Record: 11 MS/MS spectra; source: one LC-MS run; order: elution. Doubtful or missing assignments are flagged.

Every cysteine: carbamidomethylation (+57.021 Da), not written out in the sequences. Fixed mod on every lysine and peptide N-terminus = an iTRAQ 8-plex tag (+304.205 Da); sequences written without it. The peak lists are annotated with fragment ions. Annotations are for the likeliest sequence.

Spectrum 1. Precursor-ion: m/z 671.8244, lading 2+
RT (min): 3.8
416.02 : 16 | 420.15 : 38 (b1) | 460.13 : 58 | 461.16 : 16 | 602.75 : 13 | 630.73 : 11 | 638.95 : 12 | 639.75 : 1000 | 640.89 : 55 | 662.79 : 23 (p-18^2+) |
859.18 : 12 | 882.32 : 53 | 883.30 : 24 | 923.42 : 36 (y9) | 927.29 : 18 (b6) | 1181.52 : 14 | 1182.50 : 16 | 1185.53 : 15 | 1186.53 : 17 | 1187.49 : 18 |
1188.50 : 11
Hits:
1) DAMM(ox)SAPGSR | 35%
2) DAM(ox)MSAPGSR | 25%
Too few site-determining ions to place the modification firmly.

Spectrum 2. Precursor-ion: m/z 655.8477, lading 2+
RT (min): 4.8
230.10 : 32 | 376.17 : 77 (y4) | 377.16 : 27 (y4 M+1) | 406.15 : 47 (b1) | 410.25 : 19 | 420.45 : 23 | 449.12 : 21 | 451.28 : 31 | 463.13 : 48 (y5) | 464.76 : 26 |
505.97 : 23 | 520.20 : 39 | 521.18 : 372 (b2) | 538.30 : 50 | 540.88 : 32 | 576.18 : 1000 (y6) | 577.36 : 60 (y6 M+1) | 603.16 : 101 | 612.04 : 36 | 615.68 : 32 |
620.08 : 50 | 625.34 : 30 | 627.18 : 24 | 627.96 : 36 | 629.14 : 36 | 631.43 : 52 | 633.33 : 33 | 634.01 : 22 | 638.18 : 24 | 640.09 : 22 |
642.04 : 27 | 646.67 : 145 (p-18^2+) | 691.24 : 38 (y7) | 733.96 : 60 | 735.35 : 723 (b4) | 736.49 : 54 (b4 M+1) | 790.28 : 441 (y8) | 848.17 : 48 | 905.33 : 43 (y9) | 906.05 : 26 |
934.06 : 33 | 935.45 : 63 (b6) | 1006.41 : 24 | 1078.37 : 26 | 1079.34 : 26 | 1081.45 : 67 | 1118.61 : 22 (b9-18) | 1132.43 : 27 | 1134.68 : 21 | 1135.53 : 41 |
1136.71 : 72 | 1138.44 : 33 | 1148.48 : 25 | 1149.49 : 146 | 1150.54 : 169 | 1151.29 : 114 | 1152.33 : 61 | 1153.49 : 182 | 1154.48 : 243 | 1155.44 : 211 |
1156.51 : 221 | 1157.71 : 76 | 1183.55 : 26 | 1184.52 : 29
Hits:
1) TDVDISGSGR | 99%
Modified residues: only the fixed ones
Intensity explained: 53%
From protein: PAB1-binding protein 1 (PBP1, P53297)

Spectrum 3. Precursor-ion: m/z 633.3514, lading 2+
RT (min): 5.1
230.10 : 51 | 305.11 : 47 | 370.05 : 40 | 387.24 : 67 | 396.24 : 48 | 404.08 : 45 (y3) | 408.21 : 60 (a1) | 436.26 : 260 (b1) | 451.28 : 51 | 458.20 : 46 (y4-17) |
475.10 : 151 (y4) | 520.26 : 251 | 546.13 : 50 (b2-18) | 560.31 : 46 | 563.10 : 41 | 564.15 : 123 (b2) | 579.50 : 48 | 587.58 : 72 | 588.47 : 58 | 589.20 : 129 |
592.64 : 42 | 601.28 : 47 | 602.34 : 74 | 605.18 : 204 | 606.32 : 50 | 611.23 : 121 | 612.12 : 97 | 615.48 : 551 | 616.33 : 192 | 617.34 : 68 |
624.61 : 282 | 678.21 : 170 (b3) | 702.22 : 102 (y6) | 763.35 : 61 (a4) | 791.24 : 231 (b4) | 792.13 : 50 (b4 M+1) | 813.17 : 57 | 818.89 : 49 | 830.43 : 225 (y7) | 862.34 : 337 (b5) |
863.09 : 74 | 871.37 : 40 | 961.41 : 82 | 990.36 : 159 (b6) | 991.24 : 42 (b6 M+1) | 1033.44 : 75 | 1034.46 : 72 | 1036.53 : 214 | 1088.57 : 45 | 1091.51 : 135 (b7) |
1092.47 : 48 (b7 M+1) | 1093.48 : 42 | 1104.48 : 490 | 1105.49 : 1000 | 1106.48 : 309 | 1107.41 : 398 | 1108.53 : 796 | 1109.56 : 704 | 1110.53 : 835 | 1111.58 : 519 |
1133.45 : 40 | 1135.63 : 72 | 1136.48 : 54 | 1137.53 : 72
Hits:
1) MQNIAQTR | 99%
Modified residues: only the fixed ones
Intensity explained: 21%
From protein: Coatomer subunit alpha (COP1, P53622)

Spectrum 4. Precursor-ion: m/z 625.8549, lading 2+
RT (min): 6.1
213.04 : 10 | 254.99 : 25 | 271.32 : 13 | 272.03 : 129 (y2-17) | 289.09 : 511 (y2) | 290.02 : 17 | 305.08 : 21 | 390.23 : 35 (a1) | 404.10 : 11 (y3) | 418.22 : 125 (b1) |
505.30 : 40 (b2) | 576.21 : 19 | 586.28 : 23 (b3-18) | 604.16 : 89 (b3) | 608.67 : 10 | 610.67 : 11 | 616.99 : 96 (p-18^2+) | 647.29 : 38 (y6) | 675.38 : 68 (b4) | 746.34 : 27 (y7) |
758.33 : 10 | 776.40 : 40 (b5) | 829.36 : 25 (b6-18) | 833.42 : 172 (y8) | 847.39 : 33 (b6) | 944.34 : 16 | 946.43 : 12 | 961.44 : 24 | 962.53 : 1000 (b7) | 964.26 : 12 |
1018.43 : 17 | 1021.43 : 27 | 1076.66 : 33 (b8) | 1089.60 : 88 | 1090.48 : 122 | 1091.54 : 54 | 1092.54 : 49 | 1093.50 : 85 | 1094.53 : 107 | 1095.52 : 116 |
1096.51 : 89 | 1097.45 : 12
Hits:
1) LSVATADNR | 99%
Modified residues: only the fixed ones
Intensity explained: 72%
From protein: Elongation factor 3A (YEF3, P16521)

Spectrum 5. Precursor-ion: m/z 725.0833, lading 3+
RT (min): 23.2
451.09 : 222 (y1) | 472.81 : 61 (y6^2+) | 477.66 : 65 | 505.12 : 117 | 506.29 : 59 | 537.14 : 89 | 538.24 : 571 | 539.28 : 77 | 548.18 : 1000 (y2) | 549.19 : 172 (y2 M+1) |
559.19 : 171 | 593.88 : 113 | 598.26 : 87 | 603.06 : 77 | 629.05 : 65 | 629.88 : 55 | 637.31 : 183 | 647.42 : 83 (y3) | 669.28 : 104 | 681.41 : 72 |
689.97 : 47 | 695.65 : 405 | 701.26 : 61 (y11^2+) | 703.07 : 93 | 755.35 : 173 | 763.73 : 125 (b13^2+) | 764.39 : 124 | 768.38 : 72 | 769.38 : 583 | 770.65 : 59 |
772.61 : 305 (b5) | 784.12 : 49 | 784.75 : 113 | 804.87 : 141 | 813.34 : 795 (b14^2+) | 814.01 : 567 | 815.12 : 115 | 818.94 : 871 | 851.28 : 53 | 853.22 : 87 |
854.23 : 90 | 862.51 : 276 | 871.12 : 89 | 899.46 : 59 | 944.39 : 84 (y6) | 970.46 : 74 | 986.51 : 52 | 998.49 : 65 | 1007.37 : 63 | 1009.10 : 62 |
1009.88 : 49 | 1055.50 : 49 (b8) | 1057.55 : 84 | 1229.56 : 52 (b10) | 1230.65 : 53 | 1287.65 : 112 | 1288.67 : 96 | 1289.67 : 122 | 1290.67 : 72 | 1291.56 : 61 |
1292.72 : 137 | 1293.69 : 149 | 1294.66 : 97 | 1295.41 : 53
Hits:
1) LGSPIPGESSPAEVPK | 90%
Modified residues: only the fixed ones
Intensity explained: 29%
From protein: UBX domain-containing protein 1 (SHP1, P34223)

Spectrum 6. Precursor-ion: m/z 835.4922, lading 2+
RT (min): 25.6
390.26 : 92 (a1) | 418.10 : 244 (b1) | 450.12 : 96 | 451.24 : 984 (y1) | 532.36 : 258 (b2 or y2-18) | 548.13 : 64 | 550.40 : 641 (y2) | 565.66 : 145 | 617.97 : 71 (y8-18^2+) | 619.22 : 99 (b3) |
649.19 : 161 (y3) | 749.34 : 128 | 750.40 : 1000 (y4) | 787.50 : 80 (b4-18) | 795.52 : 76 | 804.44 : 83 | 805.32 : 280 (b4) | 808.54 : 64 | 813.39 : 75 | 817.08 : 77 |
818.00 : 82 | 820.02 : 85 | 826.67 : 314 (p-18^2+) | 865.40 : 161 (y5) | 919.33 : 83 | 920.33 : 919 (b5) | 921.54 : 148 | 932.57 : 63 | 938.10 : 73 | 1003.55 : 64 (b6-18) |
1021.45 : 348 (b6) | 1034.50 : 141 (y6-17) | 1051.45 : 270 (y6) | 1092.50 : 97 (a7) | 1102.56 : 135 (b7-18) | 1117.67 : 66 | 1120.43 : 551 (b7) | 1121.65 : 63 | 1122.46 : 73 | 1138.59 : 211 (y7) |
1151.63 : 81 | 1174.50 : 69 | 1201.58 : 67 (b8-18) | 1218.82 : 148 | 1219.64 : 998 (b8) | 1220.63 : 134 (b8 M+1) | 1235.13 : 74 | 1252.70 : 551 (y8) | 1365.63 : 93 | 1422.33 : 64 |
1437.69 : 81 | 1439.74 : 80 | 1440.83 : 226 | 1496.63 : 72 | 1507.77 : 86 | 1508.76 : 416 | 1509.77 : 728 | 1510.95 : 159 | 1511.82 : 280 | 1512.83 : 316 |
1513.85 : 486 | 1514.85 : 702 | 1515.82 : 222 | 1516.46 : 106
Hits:
1) LNSWDTVVK | 99%
Modified residues: only the fixed ones
Intensity explained: 60%

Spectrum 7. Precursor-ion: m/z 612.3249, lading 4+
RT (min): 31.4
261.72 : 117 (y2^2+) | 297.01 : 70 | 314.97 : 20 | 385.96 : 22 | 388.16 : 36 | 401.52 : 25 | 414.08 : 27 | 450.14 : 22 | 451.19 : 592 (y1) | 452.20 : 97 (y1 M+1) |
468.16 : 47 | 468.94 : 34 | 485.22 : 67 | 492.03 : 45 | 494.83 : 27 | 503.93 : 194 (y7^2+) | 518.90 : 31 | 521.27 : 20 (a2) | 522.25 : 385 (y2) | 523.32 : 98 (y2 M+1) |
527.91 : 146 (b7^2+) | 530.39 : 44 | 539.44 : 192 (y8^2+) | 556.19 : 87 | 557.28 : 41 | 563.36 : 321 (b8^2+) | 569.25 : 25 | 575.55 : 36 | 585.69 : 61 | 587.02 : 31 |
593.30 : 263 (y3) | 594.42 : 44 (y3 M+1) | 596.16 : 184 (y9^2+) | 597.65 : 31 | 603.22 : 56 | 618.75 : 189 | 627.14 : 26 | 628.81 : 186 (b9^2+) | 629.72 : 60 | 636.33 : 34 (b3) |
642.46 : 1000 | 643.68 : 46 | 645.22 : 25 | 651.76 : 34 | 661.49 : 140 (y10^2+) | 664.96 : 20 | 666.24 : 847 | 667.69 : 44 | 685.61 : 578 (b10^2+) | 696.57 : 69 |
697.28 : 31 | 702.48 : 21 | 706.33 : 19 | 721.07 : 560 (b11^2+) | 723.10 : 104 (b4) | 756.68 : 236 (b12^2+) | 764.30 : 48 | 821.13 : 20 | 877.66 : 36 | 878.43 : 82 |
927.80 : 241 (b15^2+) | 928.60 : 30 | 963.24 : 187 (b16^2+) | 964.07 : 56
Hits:
1) DESSPYAAMLAAQDVAAK | 99%
Modified residues: only the fixed ones
Intensity explained: 58%

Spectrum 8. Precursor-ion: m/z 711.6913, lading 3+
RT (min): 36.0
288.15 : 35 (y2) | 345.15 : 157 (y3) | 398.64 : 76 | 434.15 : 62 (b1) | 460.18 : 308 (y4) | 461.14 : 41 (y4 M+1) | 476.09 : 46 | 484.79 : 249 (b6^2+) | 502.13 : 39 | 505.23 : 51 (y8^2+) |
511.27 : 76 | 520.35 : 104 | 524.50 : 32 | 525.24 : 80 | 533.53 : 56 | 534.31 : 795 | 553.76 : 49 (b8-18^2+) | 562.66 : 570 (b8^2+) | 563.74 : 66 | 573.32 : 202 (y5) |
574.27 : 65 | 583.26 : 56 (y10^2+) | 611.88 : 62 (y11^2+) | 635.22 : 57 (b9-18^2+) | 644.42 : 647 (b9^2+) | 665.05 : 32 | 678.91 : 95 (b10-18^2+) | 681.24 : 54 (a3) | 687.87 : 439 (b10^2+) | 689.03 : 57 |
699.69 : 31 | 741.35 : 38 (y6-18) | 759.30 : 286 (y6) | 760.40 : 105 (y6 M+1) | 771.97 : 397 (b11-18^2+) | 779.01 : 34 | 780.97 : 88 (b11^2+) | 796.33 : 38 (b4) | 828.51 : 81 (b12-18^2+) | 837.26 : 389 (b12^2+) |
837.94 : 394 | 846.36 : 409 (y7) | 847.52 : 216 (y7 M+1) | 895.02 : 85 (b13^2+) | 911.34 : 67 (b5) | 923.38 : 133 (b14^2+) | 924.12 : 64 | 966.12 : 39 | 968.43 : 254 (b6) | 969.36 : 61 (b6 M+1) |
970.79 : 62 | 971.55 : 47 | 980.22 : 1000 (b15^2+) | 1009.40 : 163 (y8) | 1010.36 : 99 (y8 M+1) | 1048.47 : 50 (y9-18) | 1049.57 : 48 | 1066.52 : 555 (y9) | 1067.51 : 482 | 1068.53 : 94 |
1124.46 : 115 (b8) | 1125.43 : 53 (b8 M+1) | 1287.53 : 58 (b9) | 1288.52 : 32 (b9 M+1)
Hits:
1) EQFSDGVGYSWIDGLR | 99%
Modified residues: only the fixed ones
Intensity explained: 74%
From protein: Asparagine synthetase [glutamine-hydrolyzing] 2 (ASN2, P49090)

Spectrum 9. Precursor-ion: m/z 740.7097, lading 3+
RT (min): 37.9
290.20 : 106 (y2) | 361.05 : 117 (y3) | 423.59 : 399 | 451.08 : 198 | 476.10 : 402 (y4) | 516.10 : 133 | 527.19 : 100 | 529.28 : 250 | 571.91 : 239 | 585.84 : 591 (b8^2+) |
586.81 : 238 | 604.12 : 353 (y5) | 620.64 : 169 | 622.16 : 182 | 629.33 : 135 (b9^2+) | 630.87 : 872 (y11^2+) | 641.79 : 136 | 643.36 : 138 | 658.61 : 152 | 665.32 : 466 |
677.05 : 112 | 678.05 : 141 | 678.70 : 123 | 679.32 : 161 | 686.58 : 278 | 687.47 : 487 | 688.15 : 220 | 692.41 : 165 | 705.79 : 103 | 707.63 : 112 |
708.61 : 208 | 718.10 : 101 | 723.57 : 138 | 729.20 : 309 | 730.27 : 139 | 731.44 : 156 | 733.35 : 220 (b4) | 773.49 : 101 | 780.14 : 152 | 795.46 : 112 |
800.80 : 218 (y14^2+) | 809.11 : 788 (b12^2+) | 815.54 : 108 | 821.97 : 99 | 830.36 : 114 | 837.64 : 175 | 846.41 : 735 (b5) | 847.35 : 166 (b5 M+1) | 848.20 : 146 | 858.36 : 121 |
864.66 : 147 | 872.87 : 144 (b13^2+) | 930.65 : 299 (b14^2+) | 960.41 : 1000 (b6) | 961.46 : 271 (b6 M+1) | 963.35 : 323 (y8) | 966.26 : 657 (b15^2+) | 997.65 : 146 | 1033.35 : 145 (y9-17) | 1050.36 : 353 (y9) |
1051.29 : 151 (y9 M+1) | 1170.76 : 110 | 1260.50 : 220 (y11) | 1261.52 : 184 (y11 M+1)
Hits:
1) GEELINPISDLMQDADR | 99%
Modified residues: only the fixed ones
Intensity explained: 54%
From protein: Nicotinamidase (PNC1, P53184)

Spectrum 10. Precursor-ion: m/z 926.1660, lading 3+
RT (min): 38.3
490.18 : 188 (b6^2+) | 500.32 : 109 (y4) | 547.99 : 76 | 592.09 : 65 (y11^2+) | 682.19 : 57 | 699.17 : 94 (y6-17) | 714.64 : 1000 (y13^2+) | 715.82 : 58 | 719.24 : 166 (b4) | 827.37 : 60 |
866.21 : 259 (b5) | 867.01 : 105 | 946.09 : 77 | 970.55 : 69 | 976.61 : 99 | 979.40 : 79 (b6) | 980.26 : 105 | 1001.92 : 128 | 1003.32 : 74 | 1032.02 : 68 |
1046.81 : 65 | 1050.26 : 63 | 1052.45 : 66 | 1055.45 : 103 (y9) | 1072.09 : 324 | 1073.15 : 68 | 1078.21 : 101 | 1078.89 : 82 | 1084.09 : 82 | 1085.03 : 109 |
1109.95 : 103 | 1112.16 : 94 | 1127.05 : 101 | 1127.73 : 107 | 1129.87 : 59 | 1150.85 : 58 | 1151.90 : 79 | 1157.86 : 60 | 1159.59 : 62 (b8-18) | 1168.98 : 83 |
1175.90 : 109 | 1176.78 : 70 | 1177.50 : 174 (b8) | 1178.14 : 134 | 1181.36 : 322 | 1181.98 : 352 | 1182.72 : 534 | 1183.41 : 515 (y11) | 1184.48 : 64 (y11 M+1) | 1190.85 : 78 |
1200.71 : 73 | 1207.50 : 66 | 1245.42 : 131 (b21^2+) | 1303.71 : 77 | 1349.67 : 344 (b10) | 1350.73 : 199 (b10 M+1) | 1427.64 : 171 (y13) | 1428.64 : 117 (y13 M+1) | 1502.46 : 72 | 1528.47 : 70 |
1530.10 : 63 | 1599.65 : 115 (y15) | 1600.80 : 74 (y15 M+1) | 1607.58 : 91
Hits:
1) EDVAFLVVGDPFGATTHTDLVLR | 99%
Modified residues: only the fixed ones
Intensity explained: 46%
From protein: Diphthine methyl ester synthase (DPH5, P32469)

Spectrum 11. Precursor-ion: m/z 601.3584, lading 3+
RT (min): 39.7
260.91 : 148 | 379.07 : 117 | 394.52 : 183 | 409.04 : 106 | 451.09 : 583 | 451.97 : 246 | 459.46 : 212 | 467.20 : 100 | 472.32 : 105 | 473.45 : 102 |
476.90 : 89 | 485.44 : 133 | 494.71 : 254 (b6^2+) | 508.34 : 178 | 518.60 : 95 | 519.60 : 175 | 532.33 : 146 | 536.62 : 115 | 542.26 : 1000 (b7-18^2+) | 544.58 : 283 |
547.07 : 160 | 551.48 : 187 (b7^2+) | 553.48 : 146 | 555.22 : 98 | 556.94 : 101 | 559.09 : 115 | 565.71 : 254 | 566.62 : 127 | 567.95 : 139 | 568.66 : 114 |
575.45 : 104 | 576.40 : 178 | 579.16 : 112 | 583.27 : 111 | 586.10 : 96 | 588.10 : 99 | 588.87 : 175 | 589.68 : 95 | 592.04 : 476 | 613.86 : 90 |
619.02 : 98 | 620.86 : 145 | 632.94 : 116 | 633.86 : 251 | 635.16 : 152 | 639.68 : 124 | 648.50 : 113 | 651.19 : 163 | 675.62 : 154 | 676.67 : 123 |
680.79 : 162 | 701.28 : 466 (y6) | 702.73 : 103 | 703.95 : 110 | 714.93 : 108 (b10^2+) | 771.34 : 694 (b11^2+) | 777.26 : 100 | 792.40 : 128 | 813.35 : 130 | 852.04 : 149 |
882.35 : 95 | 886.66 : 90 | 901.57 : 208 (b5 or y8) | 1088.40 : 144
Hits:
1) LQELISLIDVINQ | 90%
Modified residues: only the fixed ones
Intensity explained: 25%
From protein: Ribonuclease H2 subunit C (RNH203, Q12338)

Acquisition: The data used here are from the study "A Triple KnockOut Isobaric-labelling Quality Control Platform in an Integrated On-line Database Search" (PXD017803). Sampled organism(s): Saccharomyces cerevisiae. The study presents a quality control platform for isobaric-tag (TMTpro) quantification built on a Triple Knock-Out yeast digest standard, in which knockout channels reveal ratio compression from ion interference. Labelled standard digests are acquired with different acquisition methods to compare interference and instrument performance. Proteolysis: trypsin. Fragmentation mode: CID. Fragment m/z values are accurate only to about 0.5.